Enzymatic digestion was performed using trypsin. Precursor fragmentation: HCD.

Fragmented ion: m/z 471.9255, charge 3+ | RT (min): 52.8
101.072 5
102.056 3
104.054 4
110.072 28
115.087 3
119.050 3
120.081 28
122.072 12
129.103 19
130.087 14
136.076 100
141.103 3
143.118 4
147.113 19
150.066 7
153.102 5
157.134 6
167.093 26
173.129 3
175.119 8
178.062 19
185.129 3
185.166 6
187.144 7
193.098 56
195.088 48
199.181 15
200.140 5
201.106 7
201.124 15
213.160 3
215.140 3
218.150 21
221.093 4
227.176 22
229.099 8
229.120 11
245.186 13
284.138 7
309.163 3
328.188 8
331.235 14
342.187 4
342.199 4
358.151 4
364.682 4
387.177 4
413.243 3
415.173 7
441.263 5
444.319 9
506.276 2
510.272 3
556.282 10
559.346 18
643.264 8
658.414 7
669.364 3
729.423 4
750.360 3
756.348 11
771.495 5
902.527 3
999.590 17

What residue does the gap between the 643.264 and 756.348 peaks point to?
The observed gap, 113.084, agrees with the residue mass of leucine or isoleucine (L/I), 113.084.

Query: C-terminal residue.
Lysine, i.e. K.

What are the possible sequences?
GYGHPMLVDILAK (0.99)

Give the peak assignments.
104.054,immonium M
110.072,immonium H
129.103,y1-18
130.087,y1-17
136.076,immonium Y
147.113,y1
157.134,int. LA-28
167.093,int. GH-28
185.129,int. LA
185.166,int. LV-28
193.098,a2
195.088,int. GH
199.181,int. IL-28
200.140,y2-18
201.106,int. PM-28
201.124,y2-17
213.160,int. LV
218.150,y2
221.093,b2
227.176,int. IL
229.099,int. PM
229.120,int. DI
328.188,int. LVD
331.235,y3
342.187,int. PML
358.151,int. YGH
387.177,a4
413.243,int. DILA
415.173,b4
444.319,y4
556.282,int. PMLVD
559.346,y5
643.264,b6
658.414,y6
669.364,int. PMLVDI
756.348,b7
771.495,y7
999.590,y9

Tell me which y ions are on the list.
y1, y2, y3, y4, y5, y6, y7 and y9.

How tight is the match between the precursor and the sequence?
Against the calculated m/z of 471.9235, the error is +4.3 ppm.

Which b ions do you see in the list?
b2, b4, b6 and b7.

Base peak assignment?
The peak at m/z 136.076 comes from immonium Y, that is, the immonium ion of tyrosine.